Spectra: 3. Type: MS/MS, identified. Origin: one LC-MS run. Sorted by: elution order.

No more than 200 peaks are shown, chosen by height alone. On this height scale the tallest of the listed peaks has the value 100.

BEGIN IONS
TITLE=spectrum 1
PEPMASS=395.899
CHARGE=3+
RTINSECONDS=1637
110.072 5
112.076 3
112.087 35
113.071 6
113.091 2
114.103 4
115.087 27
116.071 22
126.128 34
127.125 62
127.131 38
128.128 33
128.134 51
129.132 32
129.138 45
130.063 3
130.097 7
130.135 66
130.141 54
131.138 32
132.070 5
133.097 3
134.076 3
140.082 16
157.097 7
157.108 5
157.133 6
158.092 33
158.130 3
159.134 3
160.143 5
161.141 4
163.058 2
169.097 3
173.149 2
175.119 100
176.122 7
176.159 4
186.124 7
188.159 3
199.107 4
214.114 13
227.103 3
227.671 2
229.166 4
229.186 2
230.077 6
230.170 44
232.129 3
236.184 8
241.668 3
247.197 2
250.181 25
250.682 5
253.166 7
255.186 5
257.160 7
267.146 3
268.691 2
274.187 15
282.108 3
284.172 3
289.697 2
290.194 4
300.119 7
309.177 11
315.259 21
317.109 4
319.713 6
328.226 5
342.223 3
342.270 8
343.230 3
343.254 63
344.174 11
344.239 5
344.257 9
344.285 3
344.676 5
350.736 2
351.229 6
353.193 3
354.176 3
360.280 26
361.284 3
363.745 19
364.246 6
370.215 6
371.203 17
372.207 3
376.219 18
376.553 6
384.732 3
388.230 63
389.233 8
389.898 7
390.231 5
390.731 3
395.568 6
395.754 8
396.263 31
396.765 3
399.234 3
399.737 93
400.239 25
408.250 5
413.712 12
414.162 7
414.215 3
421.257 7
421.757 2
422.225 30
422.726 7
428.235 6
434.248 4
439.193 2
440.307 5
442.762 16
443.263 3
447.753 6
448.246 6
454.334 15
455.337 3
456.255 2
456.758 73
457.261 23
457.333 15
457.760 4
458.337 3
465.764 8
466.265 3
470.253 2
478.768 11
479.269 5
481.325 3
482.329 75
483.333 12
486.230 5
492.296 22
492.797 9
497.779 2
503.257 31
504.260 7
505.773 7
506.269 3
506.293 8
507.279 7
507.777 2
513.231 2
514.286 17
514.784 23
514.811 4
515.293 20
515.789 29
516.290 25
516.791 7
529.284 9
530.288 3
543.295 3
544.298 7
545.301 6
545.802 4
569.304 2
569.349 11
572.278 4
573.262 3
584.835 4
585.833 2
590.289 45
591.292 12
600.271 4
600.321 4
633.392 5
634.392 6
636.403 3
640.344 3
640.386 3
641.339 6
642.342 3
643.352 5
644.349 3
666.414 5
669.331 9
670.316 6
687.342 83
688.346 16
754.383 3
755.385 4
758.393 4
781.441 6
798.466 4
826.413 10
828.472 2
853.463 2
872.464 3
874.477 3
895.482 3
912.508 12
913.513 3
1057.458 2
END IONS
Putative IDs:
1) (+229.16)-LRPSDNVR (confidence 99%)
Monoisotopic mass: 1184.6829 Da; Share of listed intensity explained: 66%; Precursor neutral mass: 1184.675 Da; Order not fixed by the main ion series: none
Assigned peaks: 175.119 = y1 +R | 274.187 = y2 +V | 388.230 = y3 +N | 503.257 = y4 +D | 590.289 = y5 +S | 687.342 = y6 +P | 344.174 = y6++ | 422.225 = y7++ +R | 343.254 = b1 +(+229.16)-L | 250.181 = b2++ +R | 342.223 = b4++ +PS | 798.466 = b5 +D | 399.737 = b5++ | 912.508 = b6 +N | 456.758 = b6++ | 506.293 = b7++ +V | 157.108 = y1-H2O | 158.092 = y1-NH3 | 257.160 = y2-NH3 | 371.203 = y3-NH3 | 486.230 = y4-NH3 | 572.278 = y5-H2O | 573.262 = y5-NH3 | 669.331 = y6-H2O | 670.316 = y6-NH3 | 826.413 = y7-NH3 | 413.712 = y7-NH3++ | 482.329 = b2-NH3 | 241.668 = b2-NH3++ | 290.194 = b3-NH3++ | 666.414 = b4-NH3 | 781.441 = b5-NH3 | 895.482 = b6-NH3 | 447.753 = b6-H2O++ | 448.246 = b6-NH3++ | 497.779 = b7-NH3++ | 315.259 = a1 | 389.898 = parent-H2O+++ | 230.077 = internal DN | 282.108 = internal PSD-H2O | 300.119 = internal PSD | 317.109 = internal SDN | 414.162 = internal PSDN | 513.231 = internal PSDNV | 112.087 = Imm-R-NH3 | 230.170 = tag ion | 126.128 = tag reporter | 127.125 = tag reporter | 127.131 = tag reporter | 128.128 = tag reporter | 128.134 = tag reporter | 129.132 = tag reporter | 129.138 = tag reporter | 130.135 = tag reporter | 130.141 = tag reporter | 131.138 = tag reporter | 113.091 = Imm-R-NH3 iso1 | 176.122 = y1 iso1 | 250.682 = b2++ iso1 | 344.257 = b1 iso1 | 372.207 = y3-NH3 iso1 | 389.233 = y3 iso1 | 390.231 = parent-H2O+++ iso1 | 400.239 = b5++ iso1 | 414.215 = y7-NH3++ iso1 | 422.726 = y7++ iso1 | 457.261 = b6++ iso1 | 457.760 = b6++ iso2 | 483.333 = b2-NH3 iso1 | 504.260 = y4 iso1 | 591.292 = y5 iso1 | 688.346 = y6 iso1 | 913.513 = b6 iso1

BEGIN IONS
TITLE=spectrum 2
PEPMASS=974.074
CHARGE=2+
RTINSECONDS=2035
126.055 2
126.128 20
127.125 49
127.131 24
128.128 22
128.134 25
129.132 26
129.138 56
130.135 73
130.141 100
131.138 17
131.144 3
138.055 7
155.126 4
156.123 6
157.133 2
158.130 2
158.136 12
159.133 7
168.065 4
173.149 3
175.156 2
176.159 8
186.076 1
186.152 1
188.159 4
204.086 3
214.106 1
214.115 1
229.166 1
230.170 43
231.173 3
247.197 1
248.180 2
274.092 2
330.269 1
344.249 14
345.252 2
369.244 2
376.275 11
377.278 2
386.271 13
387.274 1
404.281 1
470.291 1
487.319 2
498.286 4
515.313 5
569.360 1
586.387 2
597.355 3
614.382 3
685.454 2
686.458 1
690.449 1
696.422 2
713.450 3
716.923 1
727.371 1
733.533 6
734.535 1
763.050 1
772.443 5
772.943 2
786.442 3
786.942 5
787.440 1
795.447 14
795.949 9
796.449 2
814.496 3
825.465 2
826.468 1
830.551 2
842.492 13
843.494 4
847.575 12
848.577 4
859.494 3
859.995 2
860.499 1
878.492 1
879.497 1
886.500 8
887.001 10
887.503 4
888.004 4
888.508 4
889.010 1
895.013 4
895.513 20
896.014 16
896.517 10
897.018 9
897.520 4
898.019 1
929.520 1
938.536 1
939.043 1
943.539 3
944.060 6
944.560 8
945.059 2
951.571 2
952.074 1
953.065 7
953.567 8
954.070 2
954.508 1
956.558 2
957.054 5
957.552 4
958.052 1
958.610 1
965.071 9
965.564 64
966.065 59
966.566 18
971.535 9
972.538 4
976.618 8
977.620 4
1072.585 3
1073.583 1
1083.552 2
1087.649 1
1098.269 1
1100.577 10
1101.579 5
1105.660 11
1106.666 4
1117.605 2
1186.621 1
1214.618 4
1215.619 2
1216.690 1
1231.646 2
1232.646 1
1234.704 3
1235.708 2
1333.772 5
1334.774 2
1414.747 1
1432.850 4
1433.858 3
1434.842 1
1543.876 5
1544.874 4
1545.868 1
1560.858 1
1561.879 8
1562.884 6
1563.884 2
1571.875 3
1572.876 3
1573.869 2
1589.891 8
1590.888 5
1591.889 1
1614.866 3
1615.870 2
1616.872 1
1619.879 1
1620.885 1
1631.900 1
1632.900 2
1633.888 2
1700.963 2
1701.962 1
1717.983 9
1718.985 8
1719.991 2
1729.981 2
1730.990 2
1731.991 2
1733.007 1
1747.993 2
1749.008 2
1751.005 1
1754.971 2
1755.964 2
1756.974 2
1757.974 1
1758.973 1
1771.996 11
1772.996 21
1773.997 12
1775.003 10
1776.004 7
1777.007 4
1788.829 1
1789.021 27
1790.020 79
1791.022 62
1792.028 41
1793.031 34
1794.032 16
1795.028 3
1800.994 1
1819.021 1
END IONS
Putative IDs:
1) (+229.16)-REVVEEENK(+229.16)K(+229.16) (confidence 99%)
Monoisotopic mass: 1946.1405 Da; Share of listed intensity explained: 56%; Precursor neutral mass: 1946.133 Da; Order not fixed by the main ion series: none
Assigned peaks: 376.275 = y1 +K(+229.16) | 733.533 = y2 +K(+229.16) | 847.575 = y3 +N | 976.618 = y4 +E | 1105.660 = y5 +E | 1234.704 = y6 +E | 1333.772 = y7 +V | 1432.850 = y8 +V | 716.923 = y8++ | 1561.879 = y9 +E | 386.271 = b1 +(+229.16)-R | 515.313 = b2 +E | 614.382 = b3 +V | 713.450 = b4 +V | 842.492 = b5 +E | 971.535 = b6 +E | 1100.577 = b7 +E | 1214.618 = b8 +N | 1571.875 = b9 +K(+229.16) | 786.442 = b9++ | 830.551 = y3-NH3 | 958.610 = y4-H2O | 1087.649 = y5-H2O | 1216.690 = y6-H2O | 1543.876 = y9-H2O | 772.443 = y9-H2O++ | 498.286 = b2-NH3 | 597.355 = b3-NH3 | 696.422 = b4-NH3 | 825.465 = b5-NH3 | 954.508 = b6-NH3 | 1083.552 = b7-NH3 | 487.319 = a2 | 586.387 = a3 | 685.454 = a4 | 814.496 = a5 | 943.539 = a6 | 1072.585 = a7 | 1186.621 = a8 | 965.071 = parent-H2O++ | 965.564 = parent-NH3++ | 230.170 = tag ion | 126.128 = tag reporter | 127.125 = tag reporter | 127.131 = tag reporter | 128.128 = tag reporter | 128.134 = tag reporter | 129.132 = tag reporter | 129.138 = tag reporter | 130.135 = tag reporter | 130.141 = tag reporter | 131.138 = tag reporter | 131.144 = tag reporter | 231.173 = tag ion iso1 | 377.278 = y1 iso1 | 387.274 = b1 iso1 | 686.458 = a4 iso1 | 734.535 = y2 iso1 | 772.943 = y9-H2O++ iso1 | 786.942 = b9++ iso1 | 787.440 = b9++ iso2 | 826.468 = b5-NH3 iso1 | 843.494 = b5 iso1 | 848.577 = y3 iso1 | 966.065 = parent-NH3++ iso1 | 966.566 = parent-NH3++ iso2 | 972.538 = b6 iso1 | 977.620 = y4 iso1 | 1073.583 = a7 iso1 | 1101.579 = b7 iso1 | 1106.666 = y5 iso1 | 1215.619 = b8 iso1 | 1235.708 = y6 iso1 | 1334.774 = y7 iso1 | 1433.858 = y8 iso1 | 1544.874 = y9-H2O iso1 | 1545.868 = y9-H2O iso2 | 1562.884 = y9 iso1 | 1563.884 = y9 iso2 | 1572.876 = b9 iso1 | 1573.869 = b9 iso2

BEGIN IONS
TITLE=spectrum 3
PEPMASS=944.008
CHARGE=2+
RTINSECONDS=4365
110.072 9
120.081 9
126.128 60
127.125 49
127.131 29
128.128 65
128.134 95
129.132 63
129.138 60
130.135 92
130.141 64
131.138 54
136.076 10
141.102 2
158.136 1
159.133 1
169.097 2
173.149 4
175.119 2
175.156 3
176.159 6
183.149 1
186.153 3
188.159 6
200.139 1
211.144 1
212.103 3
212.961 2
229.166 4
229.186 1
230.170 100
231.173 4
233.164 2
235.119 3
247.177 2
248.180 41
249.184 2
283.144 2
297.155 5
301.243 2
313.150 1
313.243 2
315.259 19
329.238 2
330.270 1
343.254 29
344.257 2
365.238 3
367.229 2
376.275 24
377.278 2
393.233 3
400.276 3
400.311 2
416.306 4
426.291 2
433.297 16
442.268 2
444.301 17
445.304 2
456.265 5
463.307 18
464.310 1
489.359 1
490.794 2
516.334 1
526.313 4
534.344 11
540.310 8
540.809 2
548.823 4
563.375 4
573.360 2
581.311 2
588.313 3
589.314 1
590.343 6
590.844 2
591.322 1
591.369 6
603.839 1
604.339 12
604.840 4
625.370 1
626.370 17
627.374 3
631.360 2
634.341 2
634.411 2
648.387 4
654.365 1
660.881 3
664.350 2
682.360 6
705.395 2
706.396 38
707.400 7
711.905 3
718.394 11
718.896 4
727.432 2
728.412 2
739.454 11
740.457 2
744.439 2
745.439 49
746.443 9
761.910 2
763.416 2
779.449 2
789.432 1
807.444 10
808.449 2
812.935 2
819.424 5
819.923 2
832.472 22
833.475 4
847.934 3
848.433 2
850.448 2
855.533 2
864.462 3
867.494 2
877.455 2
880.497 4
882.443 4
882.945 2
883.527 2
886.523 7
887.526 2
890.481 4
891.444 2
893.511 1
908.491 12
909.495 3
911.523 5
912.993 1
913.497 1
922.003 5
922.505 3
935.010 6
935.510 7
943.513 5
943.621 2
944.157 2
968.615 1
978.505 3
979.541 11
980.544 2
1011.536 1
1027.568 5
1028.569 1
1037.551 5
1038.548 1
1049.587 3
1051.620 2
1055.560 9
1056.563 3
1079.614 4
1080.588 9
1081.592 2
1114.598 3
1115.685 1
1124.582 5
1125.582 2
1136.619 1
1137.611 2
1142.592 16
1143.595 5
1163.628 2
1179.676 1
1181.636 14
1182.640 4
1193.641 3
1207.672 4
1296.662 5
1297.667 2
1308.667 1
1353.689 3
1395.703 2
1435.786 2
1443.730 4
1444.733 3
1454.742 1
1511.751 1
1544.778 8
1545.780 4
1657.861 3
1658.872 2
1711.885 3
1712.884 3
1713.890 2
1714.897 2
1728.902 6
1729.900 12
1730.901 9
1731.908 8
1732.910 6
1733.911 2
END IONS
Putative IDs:
1) (+229.16)-LTFDTTFSPNTGK(+229.16) (confidence 99%)
Monoisotopic mass: 1886.0191 Da; Share of listed intensity explained: 73%; Precursor neutral mass: 1886.001 Da; Order not fixed by the main ion series: none
Assigned peaks: 376.275 = y1 +K(+229.16) | 433.297 = y2 +G | 534.344 = y3 +T | 648.387 = y4 +N | 745.439 = y5 +P | 832.472 = y6 +S | 979.541 = y7 +F | 1080.588 = y8 +T | 1181.636 = y9 +T | 591.322 = y9++ | 1296.662 = y10 +D | 1443.730 = y11 +F | 1544.778 = y12 +T | 343.254 = b1 +(+229.16)-L | 444.301 = b2 +T | 591.369 = b3 +F | 706.396 = b4 +D | 807.444 = b5 +T | 908.491 = b6 +T | 1055.560 = b7 +F | 1142.592 = b8 +S | 1353.689 = b10 +PN | 1454.742 = b11 +T | 1511.751 = b12 +G | 516.334 = y3-H2O | 631.360 = y4-NH3 | 727.432 = y5-H2O | 728.412 = y5-NH3 | 1163.628 = y9-H2O | 426.291 = b2-H2O | 573.360 = b3-H2O | 789.432 = b5-H2O | 890.481 = b6-H2O | 1037.551 = b7-H2O | 1124.582 = b8-H2O | 315.259 = a1 | 416.306 = a2 | 563.375 = a3 | 779.449 = a5 | 880.497 = a6 | 1027.568 = a7 | 1114.598 = a8 | 935.010 = parent-H2O++ | 212.103 = internal PN | 313.150 = internal PNT | 120.081 = Imm-F | 230.170 = tag ion | 126.128 = tag reporter | 127.125 = tag reporter | 127.131 = tag reporter | 128.128 = tag reporter | 128.134 = tag reporter | 129.132 = tag reporter | 129.138 = tag reporter | 130.135 = tag reporter | 130.141 = tag reporter | 131.138 = tag reporter | 231.173 = tag ion iso1 | 344.257 = b1 iso1 | 377.278 = y1 iso1 | 445.304 = b2 iso1 | 707.400 = b4 iso1 | 746.443 = y5 iso1 | 808.449 = b5 iso1 | 833.475 = y6 iso1 | 909.495 = b6 iso1 | 935.510 = parent-H2O++ iso1 | 980.544 = y7 iso1 | 1028.569 = a7 iso1 | 1038.548 = b7-H2O iso1 | 1056.563 = b7 iso1 | 1081.592 = y8 iso1 | 1125.582 = b8-H2O iso1 | 1143.595 = b8 iso1 | 1182.640 = y9 iso1 | 1297.667 = y10 iso1 | 1444.733 = y11 iso1 | 1545.780 = y12 iso1

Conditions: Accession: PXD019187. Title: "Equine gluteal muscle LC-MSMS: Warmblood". The sample was sourced from Equus caballus. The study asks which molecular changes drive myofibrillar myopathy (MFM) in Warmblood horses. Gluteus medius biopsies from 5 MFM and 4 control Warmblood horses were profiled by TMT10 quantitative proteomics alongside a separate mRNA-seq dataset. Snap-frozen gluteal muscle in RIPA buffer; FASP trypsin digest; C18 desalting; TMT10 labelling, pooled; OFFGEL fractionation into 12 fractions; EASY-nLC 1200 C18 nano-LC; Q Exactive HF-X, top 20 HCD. Sample conditions: strain: Warmblood; material: gluteus medius muscle; mixed groups: myofibrillar myopathy and control horses in one TMT10 set; extract: RIPA buffer protein extract, tryptic peptides. Proteolysis was carried out with trypsin.